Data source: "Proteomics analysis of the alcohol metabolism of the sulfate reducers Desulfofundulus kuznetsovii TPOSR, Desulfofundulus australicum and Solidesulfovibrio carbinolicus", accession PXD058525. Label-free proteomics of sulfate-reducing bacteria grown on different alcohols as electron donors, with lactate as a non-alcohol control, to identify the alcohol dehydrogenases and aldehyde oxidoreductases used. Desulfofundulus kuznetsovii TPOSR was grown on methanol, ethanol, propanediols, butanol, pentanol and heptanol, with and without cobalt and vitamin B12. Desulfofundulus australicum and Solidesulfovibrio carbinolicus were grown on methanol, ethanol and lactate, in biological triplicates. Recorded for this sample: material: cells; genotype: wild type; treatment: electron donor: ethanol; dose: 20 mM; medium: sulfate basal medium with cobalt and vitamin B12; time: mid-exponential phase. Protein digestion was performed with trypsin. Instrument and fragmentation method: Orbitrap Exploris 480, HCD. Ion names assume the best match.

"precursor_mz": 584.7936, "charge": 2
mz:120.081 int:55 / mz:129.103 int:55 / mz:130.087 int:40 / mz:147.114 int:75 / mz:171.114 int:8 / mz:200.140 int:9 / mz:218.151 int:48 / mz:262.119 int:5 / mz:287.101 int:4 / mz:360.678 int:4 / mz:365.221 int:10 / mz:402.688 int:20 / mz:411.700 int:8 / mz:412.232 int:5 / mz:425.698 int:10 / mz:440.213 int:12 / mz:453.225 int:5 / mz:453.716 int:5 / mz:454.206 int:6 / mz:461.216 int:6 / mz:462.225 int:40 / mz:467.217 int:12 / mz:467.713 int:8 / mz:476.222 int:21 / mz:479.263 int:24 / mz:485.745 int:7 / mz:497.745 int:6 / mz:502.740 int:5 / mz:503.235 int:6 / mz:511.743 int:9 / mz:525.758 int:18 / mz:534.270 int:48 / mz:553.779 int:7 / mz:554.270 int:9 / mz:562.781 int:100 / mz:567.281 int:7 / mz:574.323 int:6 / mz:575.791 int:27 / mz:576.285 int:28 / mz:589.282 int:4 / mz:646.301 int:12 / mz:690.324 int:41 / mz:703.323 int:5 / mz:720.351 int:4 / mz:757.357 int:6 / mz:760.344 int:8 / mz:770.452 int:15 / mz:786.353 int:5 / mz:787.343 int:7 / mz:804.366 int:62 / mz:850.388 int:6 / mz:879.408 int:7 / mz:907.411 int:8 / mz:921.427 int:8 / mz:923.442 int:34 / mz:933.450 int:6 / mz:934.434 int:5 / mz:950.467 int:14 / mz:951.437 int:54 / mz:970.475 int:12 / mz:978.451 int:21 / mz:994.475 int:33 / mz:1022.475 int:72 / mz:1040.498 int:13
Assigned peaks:
- 147.114: y1
- 1022.475: b9
- 804.366: b7
- 129.103: y1-H2O
- 120.081: imm F
- 951.437: b8
- 218.151: y2
- 534.270: y9^2+
- 690.324: b6
- 130.087: y1-NH3
- 923.442: a8
- 994.475: a9
- 576.285: prec-NH3^2+
- 575.791: prec-H2O^2+
- 479.263: y4
- 476.222: b8^2+
- 402.688: b7^2+
- 525.758: y9-NH3^2+
- 467.217: b8-H2O^2+
- 970.475: y8
- 365.221: y3
- 200.140: y2-H2O
- 511.743: b9^2+
- 171.114: a2
- 467.713: b8-NH3^2+
- 787.343: b7-NH3
- 485.745: y8^2+
- 757.357: y6
- 502.740: b9-H2O^2+
- 262.119: NF internal
- 703.323: PGRYDN internal
- 786.353: b7-H2O
- 412.232: b4
Interpretation: TPGRYDNFAK, probability 0.99
Modified residues: none; Chemical formula: C52H77N15O16; Monoisotopic mass: 1167.5673 Da; Mass error: +4.6 ppm; Bonds covered: 7 of 9; Observed mass: 1167.573 Da; Residues the ladder does not order: G3-R4, Y5-D6